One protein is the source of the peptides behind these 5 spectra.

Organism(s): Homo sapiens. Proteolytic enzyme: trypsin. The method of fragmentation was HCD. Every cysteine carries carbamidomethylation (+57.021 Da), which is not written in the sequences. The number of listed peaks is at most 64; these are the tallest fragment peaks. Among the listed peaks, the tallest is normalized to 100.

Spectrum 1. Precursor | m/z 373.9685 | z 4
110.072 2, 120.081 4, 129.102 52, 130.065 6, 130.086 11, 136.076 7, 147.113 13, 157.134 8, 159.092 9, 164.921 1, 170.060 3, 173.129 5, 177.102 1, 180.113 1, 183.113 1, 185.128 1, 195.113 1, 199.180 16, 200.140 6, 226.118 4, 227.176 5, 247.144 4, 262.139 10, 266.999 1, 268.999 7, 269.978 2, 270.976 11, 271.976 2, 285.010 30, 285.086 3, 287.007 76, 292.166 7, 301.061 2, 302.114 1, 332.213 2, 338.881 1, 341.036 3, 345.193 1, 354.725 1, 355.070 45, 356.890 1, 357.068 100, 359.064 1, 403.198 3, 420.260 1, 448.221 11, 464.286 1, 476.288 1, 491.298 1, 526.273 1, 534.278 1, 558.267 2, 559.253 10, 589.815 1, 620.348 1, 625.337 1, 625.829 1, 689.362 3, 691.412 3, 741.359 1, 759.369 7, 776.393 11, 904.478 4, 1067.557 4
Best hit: LLAKYKSLQWDK 99%
Peak identities: y1 147.113, y2 262.139, y3 448.221, y5 689.362, y6 776.393, y7 904.478, y8 1067.557, y8²⁺ 534.278, b2 227.176, y1-H2O 129.102, y1-NH3 130.086, y4-H2O 558.267, y4-NH3 559.253, y6-NH3 759.369, y9-NH3²⁺ 589.815, y10-NH3²⁺ 625.337, a2 199.180, int KYK 420.260, int LAKY 476.288, int AKYK 491.298, immonium Y 136.076, immonium W 159.092

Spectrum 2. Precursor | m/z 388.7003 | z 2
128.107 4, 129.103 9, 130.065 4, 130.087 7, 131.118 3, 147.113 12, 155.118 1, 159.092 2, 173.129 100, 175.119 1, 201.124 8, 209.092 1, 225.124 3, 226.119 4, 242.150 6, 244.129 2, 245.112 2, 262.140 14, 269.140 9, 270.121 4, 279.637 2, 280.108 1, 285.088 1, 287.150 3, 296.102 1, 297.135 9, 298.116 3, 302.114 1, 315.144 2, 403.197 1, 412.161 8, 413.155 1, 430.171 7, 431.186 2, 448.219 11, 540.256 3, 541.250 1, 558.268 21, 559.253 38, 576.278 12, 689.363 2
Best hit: SLQWDK 99%
Peak identities: y1 147.113, y2 262.140, y3 448.219, y4 576.278, y5 689.363, b2 201.124, y1-H2O 129.103, y1-NH3 130.087, y2-H2O 244.129, y2-NH3 245.112, y4-H2O 558.268, y4-NH3 559.253, y4-H2O²⁺ 279.637, a2 173.129, int LQ 242.150, int QW-CO 287.150, int WD 302.114, int QW 315.144, int QWD 430.171, immonium W 159.092

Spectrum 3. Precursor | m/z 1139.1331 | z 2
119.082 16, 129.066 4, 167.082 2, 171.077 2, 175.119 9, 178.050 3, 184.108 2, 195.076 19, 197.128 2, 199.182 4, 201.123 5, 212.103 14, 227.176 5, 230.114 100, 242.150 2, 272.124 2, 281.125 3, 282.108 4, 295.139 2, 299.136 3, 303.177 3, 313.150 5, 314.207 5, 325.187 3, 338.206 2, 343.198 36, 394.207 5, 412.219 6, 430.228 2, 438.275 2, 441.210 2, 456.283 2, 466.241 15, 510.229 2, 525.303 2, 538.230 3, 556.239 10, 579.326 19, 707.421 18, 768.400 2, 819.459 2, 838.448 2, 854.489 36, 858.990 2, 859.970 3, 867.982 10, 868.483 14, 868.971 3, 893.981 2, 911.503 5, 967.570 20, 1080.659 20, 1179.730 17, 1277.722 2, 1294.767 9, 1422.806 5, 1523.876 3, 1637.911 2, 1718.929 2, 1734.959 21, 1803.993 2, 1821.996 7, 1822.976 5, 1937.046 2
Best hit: TQILSPNTQDVLIFKLYQR 99%
Peak identities: y1 175.119, y2 303.177, y3 466.241, y4 579.326, y5 707.421, y6 854.489, y7 967.570, y8 1080.659, y9 1179.730, y10 1294.767, y11 1422.806, y12 1523.876, y13 1637.911, y13²⁺ 819.459, y14 1734.959, y14²⁺ 867.982, y15 1821.996, y15²⁺ 911.503, b2 230.114, b3 343.198, b4 456.283, y10-NH3 1277.722, y15-H2O 1803.993, b2-H2O 212.103, b3-H2O 325.187, b4-H2O 438.275, b5-H2O 525.303, int IL-CO 199.182, int LS 201.123, int IL 227.176, int QI 242.150, int SPN-H2O 281.125, int PNT-H2O 295.139, int SPN 299.136, int PNT 313.150, int ILS 314.207, int LSPN 412.219, int PNTQ 441.210, int PNTQD 556.239, y14²⁺ iso1 868.483

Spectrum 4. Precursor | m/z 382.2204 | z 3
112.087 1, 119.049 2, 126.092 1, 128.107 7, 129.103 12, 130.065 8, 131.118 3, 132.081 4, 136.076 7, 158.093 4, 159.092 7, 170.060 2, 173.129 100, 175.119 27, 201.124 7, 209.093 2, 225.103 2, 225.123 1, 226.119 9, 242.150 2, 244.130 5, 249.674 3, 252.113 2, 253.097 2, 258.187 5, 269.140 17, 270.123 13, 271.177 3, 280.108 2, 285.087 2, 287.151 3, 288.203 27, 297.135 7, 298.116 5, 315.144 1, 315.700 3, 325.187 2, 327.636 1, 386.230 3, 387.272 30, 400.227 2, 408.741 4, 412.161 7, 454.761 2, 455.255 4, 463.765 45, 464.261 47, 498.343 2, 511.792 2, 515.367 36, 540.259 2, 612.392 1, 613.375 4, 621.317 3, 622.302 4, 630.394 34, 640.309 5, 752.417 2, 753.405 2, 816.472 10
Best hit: SLQWDKVLR 99%
Peak identities: y1 175.119, y2 288.203, y3 387.272, y4 515.367, y4²⁺ 258.187, y5 630.394, y5²⁺ 315.700, y6 816.472, y6²⁺ 408.741, b2 201.124, y1-NH3 158.093, y2-NH3 271.177, y4-NH3 498.343, y4-NH3²⁺ 249.674, y6-NH3²⁺ 400.227, y7-H2O²⁺ 463.765, y7-NH3²⁺ 464.261, a2 173.129, int LQ 242.150, int DK 244.130, int QW-CO 287.151, int QW 315.144, immonium R-NH3 112.087, immonium W 159.092

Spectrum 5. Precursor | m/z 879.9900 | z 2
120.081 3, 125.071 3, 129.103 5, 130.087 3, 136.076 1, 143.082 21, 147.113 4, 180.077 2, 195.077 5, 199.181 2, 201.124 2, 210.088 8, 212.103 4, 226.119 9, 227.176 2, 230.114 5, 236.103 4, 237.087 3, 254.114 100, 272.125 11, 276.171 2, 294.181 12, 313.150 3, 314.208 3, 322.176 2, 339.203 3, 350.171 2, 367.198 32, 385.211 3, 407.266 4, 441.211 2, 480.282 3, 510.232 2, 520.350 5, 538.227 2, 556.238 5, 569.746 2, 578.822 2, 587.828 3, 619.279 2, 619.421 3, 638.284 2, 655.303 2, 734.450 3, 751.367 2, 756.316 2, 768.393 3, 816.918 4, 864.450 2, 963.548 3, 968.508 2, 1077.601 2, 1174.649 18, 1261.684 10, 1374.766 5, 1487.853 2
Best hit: [+42.0106]-TQILSPNTQDVLIFK 90%
Peak identities: y1 147.113, y2 294.181, y3 407.266, y4 520.350, y5 619.421, y6 734.450, y8 963.548, y9 1077.601, y10 1174.649, y10²⁺ 587.828, y11 1261.684, y12 1374.766, y13 1487.853, b2 272.125, b3 385.211, y1-H2O 129.103, y1-NH3 130.087, y2-H2O 276.171, y10-H2O²⁺ 578.822, b2-H2O 254.114, b3-H2O 367.198, b4-H2O 480.282, int IL-CO 199.181, int LS 201.124, int PN 212.103, int IL 227.176, int TQ 230.114, int PNT 313.150, int ILS 314.208, int PNTQ 441.211, int PNTQD 556.238, int PNTQDV 655.303, immonium F 120.081

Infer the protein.
N-acetylgalactosamine kinase (GALK2, Q01415).

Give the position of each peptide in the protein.
LLAKYKSLQWDK (253-264), SLQWDK (259-264), SLQWDKVLR (259-267), TQILSPNTQDVLIFK (313-327), TQILSPNTQDVLIFKLYQR (313-331).

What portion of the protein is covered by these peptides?
7% (34 of 458 residues).